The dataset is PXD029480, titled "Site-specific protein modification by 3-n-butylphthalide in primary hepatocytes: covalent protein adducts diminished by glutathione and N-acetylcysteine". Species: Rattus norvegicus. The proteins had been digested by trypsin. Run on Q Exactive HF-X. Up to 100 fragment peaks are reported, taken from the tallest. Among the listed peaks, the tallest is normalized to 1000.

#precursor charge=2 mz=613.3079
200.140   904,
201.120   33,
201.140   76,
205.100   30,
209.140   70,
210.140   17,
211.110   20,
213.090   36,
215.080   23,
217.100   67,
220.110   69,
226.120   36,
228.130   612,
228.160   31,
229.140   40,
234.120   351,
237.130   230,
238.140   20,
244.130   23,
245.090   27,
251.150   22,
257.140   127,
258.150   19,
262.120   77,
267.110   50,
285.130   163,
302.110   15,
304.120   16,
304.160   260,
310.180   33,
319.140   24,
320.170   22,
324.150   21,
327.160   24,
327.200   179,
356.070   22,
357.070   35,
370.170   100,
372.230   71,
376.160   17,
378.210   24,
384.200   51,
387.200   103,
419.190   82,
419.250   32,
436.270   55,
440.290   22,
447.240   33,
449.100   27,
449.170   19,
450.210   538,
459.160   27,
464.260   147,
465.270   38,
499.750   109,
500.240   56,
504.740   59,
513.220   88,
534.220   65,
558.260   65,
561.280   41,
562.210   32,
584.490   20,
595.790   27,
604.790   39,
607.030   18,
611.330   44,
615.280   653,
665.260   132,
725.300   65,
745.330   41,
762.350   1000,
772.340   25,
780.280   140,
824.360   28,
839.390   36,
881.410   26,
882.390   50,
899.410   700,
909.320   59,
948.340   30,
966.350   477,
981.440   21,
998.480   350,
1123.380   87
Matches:
  NIVHFGGNPDR, probability 99%
Mods: none; Elemental formula: C53H80N18O16; Intensity explained: 60%; Cleavages seen: 6 of 10; Precursor neutral mass: 1224.601 Da; Residues whose order the peaks leave open: N1-I2, G7-N8, P9-R11
Peak identities: 200.140 a2; 211.110 b2-NH3; 228.130 b2; 262.120 internal FGG; 310.180 b3-NH3; 327.200 b3; 370.170 y3-NH3; 376.160 internal FGGN; 384.200 internal VHF; 387.200 y3; 447.240 b4-NH3; 450.210 y8++; 464.260 b4; 499.750 y9++; 558.260 y5; 604.790 precursor-NH3++; 611.330 b5; 615.280 y6; 745.330 y7-NH3; 762.350 y7; 881.410 y8-H2O; 882.390 y8-NH3; 899.410 y8; 981.440 y9-NH3; 998.480 y9